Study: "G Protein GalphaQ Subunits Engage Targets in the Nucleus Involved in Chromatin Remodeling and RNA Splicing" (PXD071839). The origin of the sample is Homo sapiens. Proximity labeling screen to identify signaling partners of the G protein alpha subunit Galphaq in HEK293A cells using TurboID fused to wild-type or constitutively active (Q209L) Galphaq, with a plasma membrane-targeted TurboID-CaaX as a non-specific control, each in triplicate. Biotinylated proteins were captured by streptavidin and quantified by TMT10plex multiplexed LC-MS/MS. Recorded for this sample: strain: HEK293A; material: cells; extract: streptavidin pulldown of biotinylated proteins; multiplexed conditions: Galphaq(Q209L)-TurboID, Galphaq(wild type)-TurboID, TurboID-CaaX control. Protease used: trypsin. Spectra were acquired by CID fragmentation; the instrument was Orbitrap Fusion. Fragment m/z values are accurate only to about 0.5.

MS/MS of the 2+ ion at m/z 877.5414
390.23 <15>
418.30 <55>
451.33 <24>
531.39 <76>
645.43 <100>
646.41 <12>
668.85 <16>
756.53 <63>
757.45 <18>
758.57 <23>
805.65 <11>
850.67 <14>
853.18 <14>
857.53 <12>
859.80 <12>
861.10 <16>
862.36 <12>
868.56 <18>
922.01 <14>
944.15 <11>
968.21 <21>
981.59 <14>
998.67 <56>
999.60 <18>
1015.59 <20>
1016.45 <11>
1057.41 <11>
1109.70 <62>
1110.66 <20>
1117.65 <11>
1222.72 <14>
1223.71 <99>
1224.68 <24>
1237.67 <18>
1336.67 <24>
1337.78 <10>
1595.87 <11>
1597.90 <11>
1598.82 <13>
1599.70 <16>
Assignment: [+304.2071]-LLPGAPQQPPK[+304.2071]
How sure: 99%
Close rivals: none found
PTMs: a TMTpro tag on the N-terminus and a TMTpro tag on K11
Calculated monoisotopic mass: 1753.0747 Da
Error: -3.7 ppm
Intensity explained: 71%
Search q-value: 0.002
Protein match: Synaptojanin-2 (SYNJ2, O15056)
Location: 1144-1154
Observed mass: 1753.068 Da
Order taken from the database: P3-A5, P6-Q7
Peak assignments:
a1: 390.23
b1: 418.30
y1: 451.33
b2: 531.39
y3: 645.43
y3 isotope: 646.41
y10++: 668.85
b5: 756.53
b5 isotope: 757.45
precursor-H2O++: 868.56
b7: 981.59
y6: 998.67
y6 isotope: 999.60
b8: 1109.70
b8 isotope: 1110.66
y9: 1223.71
y9 isotope: 1224.68
y10: 1336.67
y10 isotope: 1337.78